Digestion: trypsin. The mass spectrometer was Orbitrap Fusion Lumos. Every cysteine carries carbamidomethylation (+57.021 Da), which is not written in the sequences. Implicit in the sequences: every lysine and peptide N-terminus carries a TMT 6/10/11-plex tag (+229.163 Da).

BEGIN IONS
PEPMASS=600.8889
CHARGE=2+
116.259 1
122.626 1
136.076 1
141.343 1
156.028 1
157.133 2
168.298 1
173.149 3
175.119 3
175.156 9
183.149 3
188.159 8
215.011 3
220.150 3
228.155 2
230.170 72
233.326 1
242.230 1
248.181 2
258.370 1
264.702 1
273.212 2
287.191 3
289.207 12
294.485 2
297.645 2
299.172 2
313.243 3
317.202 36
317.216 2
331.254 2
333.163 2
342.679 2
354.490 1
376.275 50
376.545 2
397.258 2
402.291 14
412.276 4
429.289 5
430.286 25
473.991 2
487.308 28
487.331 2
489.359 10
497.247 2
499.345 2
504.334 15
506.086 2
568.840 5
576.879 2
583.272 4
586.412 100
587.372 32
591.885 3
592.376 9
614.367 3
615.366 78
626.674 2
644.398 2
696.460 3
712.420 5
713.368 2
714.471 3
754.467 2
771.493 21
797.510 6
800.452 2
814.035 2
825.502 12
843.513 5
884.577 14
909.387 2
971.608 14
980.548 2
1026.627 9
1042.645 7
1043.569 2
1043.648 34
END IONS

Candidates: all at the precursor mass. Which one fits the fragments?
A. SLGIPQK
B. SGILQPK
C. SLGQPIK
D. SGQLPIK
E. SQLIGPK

Candidate C. Count of matched b and y ions: 9 for A, 6 for B, 12 for C, 8 for D and 4 for E.

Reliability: 0.99
Fragment matches:
376.275,y_1
489.359,y_2
586.412,y_3
714.471,y_4
771.493,y_5
884.577,y_6
317.202,b_1
430.286,b_2
487.308,b_3
615.366,b_4
712.420,b_5
825.502,b_6
696.460,y_4-H2O
754.467,y_5-NH3
412.276,b_2-H2O
289.207,a_1
402.291,a_2
587.372,a_4
797.510,a_6
591.885,parent-H2O++
592.376,parent-NH3++
299.172,internal-LGQ
230.170,whole tag